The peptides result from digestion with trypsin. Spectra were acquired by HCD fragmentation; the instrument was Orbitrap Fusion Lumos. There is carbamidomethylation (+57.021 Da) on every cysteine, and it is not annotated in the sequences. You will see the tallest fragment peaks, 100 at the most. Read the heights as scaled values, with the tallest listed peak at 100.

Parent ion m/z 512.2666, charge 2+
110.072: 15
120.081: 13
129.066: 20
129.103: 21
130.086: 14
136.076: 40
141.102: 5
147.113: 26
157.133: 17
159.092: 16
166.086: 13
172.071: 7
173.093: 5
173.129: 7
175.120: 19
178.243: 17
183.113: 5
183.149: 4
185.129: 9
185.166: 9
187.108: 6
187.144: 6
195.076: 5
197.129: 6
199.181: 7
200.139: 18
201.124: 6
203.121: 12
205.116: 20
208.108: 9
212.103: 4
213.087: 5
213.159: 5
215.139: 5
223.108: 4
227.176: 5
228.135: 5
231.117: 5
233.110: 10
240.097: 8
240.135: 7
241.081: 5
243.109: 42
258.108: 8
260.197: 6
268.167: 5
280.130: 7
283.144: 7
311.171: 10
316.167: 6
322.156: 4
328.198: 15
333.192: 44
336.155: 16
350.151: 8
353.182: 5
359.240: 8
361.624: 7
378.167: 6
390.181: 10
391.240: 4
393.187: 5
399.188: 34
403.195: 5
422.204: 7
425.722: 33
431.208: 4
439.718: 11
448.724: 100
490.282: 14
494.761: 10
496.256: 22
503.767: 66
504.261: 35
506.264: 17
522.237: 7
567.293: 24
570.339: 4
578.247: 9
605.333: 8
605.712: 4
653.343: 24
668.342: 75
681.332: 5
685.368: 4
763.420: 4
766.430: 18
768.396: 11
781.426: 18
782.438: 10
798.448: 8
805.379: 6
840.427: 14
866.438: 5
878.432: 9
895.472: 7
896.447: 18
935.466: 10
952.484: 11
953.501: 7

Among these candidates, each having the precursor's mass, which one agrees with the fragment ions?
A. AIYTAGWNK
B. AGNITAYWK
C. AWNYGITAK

Choice B (AGNITAYWK). Ion types: b and y; matched: 4 for A, 10 for B and 2 for C.

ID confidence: 0.99
Identified fragments:
y1: 147.11
y2: 333.19
y3: 496.26
y4: 567.29
y5: 668.34
y6: 781.43
y7: 895.47
y8: 952.48
b2: 129.07
b3: 243.11
y1-H2O: 129.10
y1-NH3: 130.09
y2-NH3: 316.17
y6-H2O: 763.42
y8-NH3: 935.47
int. TAY: 336.16
int. TAYW: 522.24
imm. Y: 136.08
imm. W: 159.09